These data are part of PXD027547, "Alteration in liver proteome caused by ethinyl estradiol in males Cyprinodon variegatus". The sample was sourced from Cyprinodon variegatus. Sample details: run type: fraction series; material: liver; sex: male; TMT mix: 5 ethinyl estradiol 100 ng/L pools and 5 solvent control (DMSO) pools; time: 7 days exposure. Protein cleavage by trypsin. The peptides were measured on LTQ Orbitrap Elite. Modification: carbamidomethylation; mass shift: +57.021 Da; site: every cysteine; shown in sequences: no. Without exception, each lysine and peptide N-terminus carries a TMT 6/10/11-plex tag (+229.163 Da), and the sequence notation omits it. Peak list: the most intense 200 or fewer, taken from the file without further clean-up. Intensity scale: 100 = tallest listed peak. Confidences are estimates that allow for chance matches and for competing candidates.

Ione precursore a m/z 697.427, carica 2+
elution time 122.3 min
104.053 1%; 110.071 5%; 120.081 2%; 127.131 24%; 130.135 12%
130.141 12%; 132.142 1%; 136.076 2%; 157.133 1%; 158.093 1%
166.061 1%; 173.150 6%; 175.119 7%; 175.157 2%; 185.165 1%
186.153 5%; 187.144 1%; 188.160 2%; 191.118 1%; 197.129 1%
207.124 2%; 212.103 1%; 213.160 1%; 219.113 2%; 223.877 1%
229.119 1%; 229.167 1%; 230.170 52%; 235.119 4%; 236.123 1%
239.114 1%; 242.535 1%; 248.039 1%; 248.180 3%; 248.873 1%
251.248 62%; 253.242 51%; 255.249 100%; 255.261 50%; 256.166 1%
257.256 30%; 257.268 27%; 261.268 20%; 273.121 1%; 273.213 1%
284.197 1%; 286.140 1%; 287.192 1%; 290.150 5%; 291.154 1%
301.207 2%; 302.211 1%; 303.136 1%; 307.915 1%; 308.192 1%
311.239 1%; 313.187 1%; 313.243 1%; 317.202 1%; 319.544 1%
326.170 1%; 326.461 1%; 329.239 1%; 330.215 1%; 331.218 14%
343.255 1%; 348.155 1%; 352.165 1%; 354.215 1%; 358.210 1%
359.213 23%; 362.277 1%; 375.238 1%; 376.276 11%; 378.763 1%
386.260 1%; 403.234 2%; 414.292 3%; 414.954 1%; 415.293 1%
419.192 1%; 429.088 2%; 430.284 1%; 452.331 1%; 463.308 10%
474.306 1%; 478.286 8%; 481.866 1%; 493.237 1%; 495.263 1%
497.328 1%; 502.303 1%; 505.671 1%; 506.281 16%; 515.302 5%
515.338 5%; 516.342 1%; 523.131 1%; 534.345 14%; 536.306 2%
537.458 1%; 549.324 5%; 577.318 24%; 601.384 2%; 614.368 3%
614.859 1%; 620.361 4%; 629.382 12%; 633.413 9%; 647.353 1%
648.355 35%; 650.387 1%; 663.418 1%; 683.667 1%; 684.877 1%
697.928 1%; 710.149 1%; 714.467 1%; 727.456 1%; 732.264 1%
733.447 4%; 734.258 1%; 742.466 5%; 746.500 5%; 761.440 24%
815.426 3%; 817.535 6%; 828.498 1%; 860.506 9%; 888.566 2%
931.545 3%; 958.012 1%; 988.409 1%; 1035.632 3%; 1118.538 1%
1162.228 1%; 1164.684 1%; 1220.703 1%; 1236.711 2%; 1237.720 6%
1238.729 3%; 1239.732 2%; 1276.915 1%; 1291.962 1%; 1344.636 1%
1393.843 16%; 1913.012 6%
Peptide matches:
* EFAALVASK, probability 99%
Chemical formula: C59[13C]8H110N12[15N]2O17; Calculated monoisotopic mass: 1392.8382 Da; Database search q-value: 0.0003; Protein match: 26S proteasome non-ATPase regulatory subunit 1 (A0A3Q2E1T3); Position in protein: 58-66; Species: Cyprinodon variegatus
Identified fragments: y1 376.276, y2 463.308, y3 534.345, y4 633.413, y5 746.500, y6 817.535, y7 888.566, y8 1035.632, b1 359.213, b2 506.281, b3 577.318, b4 648.355, b5 761.440, b6 860.506, b7 931.545, a1 331.218, a2 478.286, a3 549.324, a4 620.361, a5 733.447, precursor 1393.843, int. AAL 256.166, int. ALV 284.197, int. FAA 290.150, int. FAAL 403.234, imm(F) 120.081, tag ion 230.170, reporter ion 127.131, reporter ion 130.135, reporter ion 130.141, int. FAA M+1 291.154